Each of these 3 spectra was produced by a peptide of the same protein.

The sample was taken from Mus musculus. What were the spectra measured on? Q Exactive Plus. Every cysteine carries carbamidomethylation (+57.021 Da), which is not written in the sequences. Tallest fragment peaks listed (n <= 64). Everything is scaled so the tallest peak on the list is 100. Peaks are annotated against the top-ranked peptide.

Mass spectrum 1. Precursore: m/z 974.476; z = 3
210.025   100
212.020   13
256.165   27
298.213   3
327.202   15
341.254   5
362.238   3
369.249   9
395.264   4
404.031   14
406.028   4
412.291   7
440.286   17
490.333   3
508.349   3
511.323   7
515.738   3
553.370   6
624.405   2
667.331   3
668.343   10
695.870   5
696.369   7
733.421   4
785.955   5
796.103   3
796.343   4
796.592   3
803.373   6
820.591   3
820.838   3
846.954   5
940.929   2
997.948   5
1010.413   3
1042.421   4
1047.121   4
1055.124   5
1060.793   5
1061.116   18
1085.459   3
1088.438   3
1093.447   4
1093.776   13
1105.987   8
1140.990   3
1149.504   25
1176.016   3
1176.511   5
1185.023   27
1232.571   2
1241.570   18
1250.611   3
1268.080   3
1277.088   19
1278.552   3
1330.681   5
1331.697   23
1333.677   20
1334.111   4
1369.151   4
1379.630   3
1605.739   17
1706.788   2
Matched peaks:
362.238: y3 +SKK
490.333: y4 +K
733.421: y6 +NE
1250.611: y10
1379.630: y11 +E
1605.739: y13 +PE
803.373: y13++
1706.788: y14 +T
940.929: y16++ +SS
997.948: y17++ +N
1105.987: y19++ +SE
1149.504: y20++ +S
1185.023: y21++ +A
1241.570: y22++ +L
1277.088: y23++ +A
1369.151: y25++ +AL
256.165: b3 +LAA
369.249: b4 +L
440.286: b5 +A
553.370: b6 +L
624.405: b7 +A
1140.990: y20-NH3++
1176.016: y21-H2O++
1176.511: y21-NH3++
1268.080: y23-H2O++
341.254: a4
412.291: a5
298.213: int(LAL)
327.202: int(AALA)
Proposed peptide: LAALALASSENSSTPEECEEVNEKSKK
How sure: confident

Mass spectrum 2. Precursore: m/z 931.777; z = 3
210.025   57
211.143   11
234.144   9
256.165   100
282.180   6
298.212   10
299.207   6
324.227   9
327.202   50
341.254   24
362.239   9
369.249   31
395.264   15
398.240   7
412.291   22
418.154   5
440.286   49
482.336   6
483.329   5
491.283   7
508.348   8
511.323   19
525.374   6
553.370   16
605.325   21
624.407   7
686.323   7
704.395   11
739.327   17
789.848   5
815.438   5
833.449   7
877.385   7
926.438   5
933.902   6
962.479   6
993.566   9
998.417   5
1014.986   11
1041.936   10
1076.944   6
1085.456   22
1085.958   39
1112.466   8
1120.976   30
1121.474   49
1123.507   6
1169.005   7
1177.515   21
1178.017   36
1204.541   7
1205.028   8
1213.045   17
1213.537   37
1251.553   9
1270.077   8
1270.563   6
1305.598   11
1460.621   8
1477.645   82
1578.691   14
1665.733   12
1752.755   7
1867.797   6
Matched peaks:
234.144: y2 +SK
362.239: y3 +K
491.283: y4 +E
605.325: y5 +N
704.395: y6 +V
962.479: y8 +EE
1251.553: y10 +EC
1477.645: y12 +PE
739.327: y12++
1578.691: y13 +T
789.848: y13++
1665.733: y14 +S
1752.755: y15 +S
933.902: y16++ +N
998.417: y17++ +E
1041.936: y18++ +S
1085.456: y19++ +S
1120.976: y20++ +A
1177.515: y21++ +L
1213.045: y22++ +A
256.165: b3 +LAA
369.249: b4 +L
440.286: b5 +A
553.370: b6 +L
624.407: b7 +A
1460.621: y12-NH3
1076.944: y19-NH3++
1112.466: y20-NH3++
1169.005: y21-NH3++
341.254: a4
412.291: a5
525.374: a6
298.212: int(LAL)
327.202: int(AALA)
418.154: int(SSEN)
1085.958: y19++ isotope
1121.474: y20++ isotope
1178.017: y21++ isotope
1213.537: y22++ isotope
Proposed peptide: LAALALASSENSSTPEECEEVNEKSK
How sure: confident

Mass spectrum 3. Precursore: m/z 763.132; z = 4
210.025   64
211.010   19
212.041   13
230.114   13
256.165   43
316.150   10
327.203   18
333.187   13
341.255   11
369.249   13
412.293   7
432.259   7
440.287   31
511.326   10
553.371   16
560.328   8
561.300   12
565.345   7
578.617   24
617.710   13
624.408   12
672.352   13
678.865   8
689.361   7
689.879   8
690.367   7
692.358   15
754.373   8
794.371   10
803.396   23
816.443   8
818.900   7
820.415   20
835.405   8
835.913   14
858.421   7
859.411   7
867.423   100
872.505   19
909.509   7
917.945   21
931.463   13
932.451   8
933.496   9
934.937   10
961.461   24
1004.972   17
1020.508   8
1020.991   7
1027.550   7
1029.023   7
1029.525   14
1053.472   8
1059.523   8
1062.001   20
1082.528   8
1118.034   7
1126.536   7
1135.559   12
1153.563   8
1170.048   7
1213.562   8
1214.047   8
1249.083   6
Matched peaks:
754.373: y12++
818.900: y13++ +E
867.423: y14++ +P
578.617: y14+++
917.945: y15++ +T
961.461: y16++ +S
1004.972: y17++ +S
1062.001: y18++ +N
1126.536: y19++ +E
1170.048: y20++ +S
1213.562: y21++ +S
1249.083: y22++ +A
256.165: b3 +LAA
369.249: b4 +L
440.287: b5 +A
553.371: b6 +L
624.408: b7 +A
858.421: y14-H2O++
909.509: b10-H2O
341.255: a4
412.293: a5
327.203: int(AALA)
1214.047: y21++ isotope
Proposed peptide: LAALALASSENSSTPEECEEVNEKSKKK
How sure: confident

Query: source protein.
Nucleolar protein 56 (Nop56, Q9D6Z1).

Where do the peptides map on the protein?
LAALALASSENSSTPEECEEVNEKSK (454-479), LAALALASSENSSTPEECEEVNEKSKK (454-480), LAALALASSENSSTPEECEEVNEKSKKK (454-481).

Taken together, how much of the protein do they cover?
The covered part amounts to 28 of 580 residues (5%).